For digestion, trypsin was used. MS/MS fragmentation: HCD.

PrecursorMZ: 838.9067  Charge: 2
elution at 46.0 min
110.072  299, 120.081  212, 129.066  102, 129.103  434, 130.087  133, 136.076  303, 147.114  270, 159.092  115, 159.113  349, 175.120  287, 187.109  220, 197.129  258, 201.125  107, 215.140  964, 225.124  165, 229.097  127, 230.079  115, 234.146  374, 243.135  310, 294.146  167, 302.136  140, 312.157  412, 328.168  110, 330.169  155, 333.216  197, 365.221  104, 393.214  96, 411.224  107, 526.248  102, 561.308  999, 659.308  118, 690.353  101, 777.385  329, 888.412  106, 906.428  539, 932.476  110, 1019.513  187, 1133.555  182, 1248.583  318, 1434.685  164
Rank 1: EISVDNIESEPMVSK 0.99
Mods: none | Elemental formula: C70H117N17O28S | Monoisotopic mass: 1675.7975 Da | Precursor error: +0.8 ppm | Share of listed intensity explained: 76% | Bond coverage: 12 of 14 | Residues whose order the peaks leave open: E1-I2, P11-M12
Annotated peaks:
110.072  299 none, 120.081  212 none, 129.066  102 none, 129.103  434 y1-H2O, 130.087  133 y1-NH3, 136.076  303 none, 147.114  270 y1, 159.092  115 none, 159.113  349 SV-CO internal, 175.120  287 none, 187.109  220 SV internal, 197.129  258 none, 201.125  107 IS internal, 215.140  964 a2, 225.124  165 b2-H2O, 229.097  127 none, 230.079  115 DN internal, 234.146  374 y2, 243.135  310 b2, 294.146  167 none, 302.136  140 SVD internal, 312.157  412 b3-H2O, 328.168  110 none, 330.169  155 b3, 333.216  197 y3, 365.221  104 none, 393.214  96 none, 411.224  107 b4-H2O, 526.248  102 b5-H2O, 561.308  999 y5, 659.308  118 none, 690.353  101 y6, 777.385  329 y7, 888.412  106 y8-H2O, 906.428  539 y8, 932.476  110 none, 1019.513  187 y9, 1133.555  182 y10, 1248.583  318 y11, 1434.685  164 y13